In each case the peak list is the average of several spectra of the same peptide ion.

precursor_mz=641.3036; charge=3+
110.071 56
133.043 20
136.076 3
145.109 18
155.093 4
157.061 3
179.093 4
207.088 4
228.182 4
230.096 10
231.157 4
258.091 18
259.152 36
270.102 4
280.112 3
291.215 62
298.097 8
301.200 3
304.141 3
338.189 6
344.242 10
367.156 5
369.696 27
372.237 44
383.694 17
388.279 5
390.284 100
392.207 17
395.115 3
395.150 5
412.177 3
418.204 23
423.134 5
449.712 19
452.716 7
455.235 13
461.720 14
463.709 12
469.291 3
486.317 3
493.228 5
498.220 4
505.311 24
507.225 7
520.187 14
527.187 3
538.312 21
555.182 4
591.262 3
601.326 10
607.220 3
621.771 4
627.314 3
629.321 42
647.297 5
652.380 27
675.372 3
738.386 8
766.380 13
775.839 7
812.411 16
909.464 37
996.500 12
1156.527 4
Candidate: [iTRAQ4plex]-NIPC[Carbamidomethyl]HC[Carbamidomethyl]SPC[Carbamidomethyl]FDVK[iTRAQ4plex]
Certainty: very high
Not ruled out: none
Elemental formula: C76[13C]6H128N22[15N]2O23S3
Monoisotopic mass: 1920.8888 Da
Peak labels: y2+ at 390.28; y1+ at 291.22; imm(H) at 110.07; b2+ at 372.24; b4+ at 629.32; y6+ at 909.46; b1+ at 259.15; y4+ at 652.38; y3+ at 505.31; imm(C(cam)) at 133.04; whole tag at 145.11; internal-PC[Carbamidomethyl] at 258.09; b5++ at 383.69; y5+ at 812.41; internal-PC[Carbamidomethyl]FD at 520.19; b5+ at 766.38; y6++ at 455.24; b6++ at 463.71; y7+ at 996.50; a4+ at 601.33; internal-PC[Carbamidomethyl]-CO at 230.10; a2+ at 344.24; internal-C[Carbamidomethyl]H at 298.10; a5+ at 738.39; y11++ at 775.84; b7++ at 507.23; internal-PC[Carbamidomethyl]H at 395.15; y9++ at 647.30; internal-C[Carbamidomethyl]FD at 423.13; b7-H2O++ at 498.22; a1+ at 231.16; y8+ at 1156.53; internal-PC[Carbamidomethyl]HC[Carbamidomethyl] at 555.18; internal-C[Carbamidomethyl]H-CO at 270.10; b3+ at 469.29

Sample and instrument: Material from Plasmodium falciparum was analysed. Fragmentation | HCD.